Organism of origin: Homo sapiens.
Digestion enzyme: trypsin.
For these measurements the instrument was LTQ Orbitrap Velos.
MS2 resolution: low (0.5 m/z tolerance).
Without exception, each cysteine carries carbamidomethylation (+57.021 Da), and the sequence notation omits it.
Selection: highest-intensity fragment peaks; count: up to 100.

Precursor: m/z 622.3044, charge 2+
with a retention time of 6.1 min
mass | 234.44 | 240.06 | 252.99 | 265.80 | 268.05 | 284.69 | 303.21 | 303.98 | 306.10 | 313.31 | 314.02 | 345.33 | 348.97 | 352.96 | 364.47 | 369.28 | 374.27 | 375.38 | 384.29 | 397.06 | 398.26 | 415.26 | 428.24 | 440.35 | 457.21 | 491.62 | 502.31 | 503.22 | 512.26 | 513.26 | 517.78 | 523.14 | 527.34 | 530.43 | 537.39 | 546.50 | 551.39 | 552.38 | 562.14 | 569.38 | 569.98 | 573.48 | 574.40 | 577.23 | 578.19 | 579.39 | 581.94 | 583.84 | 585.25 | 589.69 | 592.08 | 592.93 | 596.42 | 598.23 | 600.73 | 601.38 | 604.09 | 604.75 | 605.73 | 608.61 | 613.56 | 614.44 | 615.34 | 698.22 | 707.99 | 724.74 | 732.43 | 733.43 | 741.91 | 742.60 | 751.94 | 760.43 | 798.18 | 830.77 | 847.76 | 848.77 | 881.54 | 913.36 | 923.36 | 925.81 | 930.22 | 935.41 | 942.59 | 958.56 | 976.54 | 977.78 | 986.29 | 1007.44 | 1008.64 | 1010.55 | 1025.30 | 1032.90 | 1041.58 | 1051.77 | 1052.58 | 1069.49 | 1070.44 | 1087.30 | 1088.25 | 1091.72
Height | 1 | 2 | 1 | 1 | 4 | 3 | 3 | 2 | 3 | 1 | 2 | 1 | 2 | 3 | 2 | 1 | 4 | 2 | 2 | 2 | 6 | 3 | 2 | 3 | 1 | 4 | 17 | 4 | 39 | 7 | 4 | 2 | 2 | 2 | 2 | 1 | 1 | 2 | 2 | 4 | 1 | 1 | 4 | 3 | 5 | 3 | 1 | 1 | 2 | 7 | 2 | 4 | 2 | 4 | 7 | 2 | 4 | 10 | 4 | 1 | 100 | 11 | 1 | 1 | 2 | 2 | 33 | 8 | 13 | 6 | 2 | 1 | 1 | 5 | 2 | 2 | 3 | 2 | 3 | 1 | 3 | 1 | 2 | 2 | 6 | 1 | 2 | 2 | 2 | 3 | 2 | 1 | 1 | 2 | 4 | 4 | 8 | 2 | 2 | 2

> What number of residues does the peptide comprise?
Number of residues: 10.

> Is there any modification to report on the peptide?
Yes. The peptide carries the following: cyclisation to pyroglutamate on the N-terminus.

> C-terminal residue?
R, that is, arginine.

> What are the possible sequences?
(-17.03)-QREDTEKAQR
Match probability: 90%

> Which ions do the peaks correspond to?
y2+: 303.21
y3+: 374.27
y4+: 502.31
y6+: 732.43
y8+: 976.54
b4+: 512.26
b9+: 1069.49
y8-H2O+: 958.56
b9-NH3+: 1052.58
p-H2O++: 613.56
y4+ M+1: 503.22
b4+ M+1: 513.26
y6+ M+1: 733.43

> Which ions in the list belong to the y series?
y2, y3, y4, y6 and y8.

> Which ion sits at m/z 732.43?
The peak at m/z 732.43 belongs to y6+, i.e. the last 6 residues (TEKAQR), charge 1+.